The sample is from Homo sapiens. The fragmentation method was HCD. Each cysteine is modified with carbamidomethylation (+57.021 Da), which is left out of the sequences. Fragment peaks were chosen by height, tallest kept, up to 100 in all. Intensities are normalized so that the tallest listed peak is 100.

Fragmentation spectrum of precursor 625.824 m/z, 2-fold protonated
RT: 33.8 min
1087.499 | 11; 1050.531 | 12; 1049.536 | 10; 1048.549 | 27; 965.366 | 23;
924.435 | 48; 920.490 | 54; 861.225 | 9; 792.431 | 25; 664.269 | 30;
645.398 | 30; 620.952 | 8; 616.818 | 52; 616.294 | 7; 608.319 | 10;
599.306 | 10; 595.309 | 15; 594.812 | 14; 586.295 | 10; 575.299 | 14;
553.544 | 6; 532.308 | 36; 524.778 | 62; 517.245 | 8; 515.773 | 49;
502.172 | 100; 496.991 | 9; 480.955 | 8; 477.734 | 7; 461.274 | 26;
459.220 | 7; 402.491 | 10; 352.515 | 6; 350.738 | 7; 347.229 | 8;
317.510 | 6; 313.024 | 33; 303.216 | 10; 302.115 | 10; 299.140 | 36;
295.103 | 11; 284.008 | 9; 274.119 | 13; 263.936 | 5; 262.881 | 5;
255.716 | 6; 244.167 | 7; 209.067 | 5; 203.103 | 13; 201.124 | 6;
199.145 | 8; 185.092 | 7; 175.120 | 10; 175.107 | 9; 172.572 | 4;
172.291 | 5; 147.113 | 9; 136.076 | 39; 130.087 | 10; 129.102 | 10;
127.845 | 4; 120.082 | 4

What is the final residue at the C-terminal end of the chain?
K, that is, lysine.

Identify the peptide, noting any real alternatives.
TTQQM[Oxidation]IANSLK
Probability correct: 99%
Could also be: nothing close

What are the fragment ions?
{"y(1)-H2O": 129.102, "y(1)-NH3": 130.087, "y(1)": 147.113, "a(2)": 175.107, "b(2)-H2O": 185.092, "int SL": 201.124, "b(2)": 203.103, "y(3)": 347.229, "b(4)": 459.220, "y(4)": 461.274, "y(9)-H2O 2+": 515.773, "int QQM[Oxidation]I": 517.245, "y(9) 2+": 524.778, "y(5)": 532.308, "y(10) 2+": 575.299, "precursor-H2O 2+": 616.818, "y(6)": 645.398, "y(7)": 792.431, "y(8)": 920.490, "y(9)": 1048.549, "b(10)-NH3": 1087.499}

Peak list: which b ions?
b2 and b4.

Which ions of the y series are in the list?
y1, y3, y4, y5, y6, y7, y8, y9 and y10.

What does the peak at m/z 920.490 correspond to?
The m/z 920.490 peak is y(8), meaning the last 8 residues (QMIANSLK), charge 1+.